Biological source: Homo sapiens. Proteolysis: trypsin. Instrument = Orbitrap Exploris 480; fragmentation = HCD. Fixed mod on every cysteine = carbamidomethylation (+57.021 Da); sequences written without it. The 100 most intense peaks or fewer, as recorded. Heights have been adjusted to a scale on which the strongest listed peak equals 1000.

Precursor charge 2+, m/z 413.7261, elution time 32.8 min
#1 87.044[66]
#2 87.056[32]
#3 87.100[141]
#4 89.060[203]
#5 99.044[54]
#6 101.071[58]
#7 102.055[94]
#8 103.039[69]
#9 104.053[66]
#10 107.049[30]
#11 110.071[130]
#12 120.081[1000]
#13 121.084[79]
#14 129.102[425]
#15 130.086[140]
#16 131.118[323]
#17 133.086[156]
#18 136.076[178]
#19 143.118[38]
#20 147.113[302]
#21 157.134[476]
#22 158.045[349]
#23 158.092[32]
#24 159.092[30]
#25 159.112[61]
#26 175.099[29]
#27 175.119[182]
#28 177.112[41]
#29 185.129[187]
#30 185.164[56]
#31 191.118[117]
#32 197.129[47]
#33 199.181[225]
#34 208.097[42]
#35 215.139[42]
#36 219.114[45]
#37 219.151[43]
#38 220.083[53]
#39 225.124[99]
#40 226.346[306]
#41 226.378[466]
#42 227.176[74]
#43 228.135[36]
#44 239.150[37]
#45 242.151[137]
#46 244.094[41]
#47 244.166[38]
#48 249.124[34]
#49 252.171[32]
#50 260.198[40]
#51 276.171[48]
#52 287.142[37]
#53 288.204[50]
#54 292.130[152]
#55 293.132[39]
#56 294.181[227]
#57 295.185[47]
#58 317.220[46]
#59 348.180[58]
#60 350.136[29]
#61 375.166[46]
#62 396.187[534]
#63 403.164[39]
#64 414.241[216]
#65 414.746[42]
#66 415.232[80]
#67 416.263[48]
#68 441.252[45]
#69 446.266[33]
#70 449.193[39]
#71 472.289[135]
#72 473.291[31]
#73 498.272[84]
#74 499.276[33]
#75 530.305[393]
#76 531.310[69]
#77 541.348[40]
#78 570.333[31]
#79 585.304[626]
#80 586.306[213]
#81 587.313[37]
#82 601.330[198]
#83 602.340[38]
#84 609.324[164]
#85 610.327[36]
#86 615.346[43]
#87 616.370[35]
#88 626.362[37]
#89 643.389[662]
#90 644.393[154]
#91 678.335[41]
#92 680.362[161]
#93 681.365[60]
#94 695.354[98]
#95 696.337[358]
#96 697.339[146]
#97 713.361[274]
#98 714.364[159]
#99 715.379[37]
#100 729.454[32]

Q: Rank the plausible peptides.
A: IQSGFFK (0.99)

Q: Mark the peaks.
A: 101.071 [imm(Q)] | 120.081 [imm(F)] | 121.084 [imm(F) iso1] | 129.102 [y1-18] | 130.086 [y1-17] | 147.113 [y1] | 225.124 [b2-17] | 242.151 [b2] | 276.171 [y2-18] | 292.130 [SGF internal] | 293.132 [SGF internal iso1] | 294.181 [y2] | 295.185 [y2 iso1] | 348.180 [y6-18(2+)] | 441.252 [y3] | 498.272 [y4] | 499.276 [y4 iso1] | 585.304 [y5] | 586.306 [y5 iso1] | 587.313 [y5 iso2] | 695.354 [y6-18] | 696.337 [y6-17] | 697.339 [y6-17 iso1] | 713.361 [y6] | 714.364 [y6 iso1]

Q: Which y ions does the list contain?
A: y1, y2, y3, y4, y5 and y6.

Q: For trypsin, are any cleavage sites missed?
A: No missed cleavages.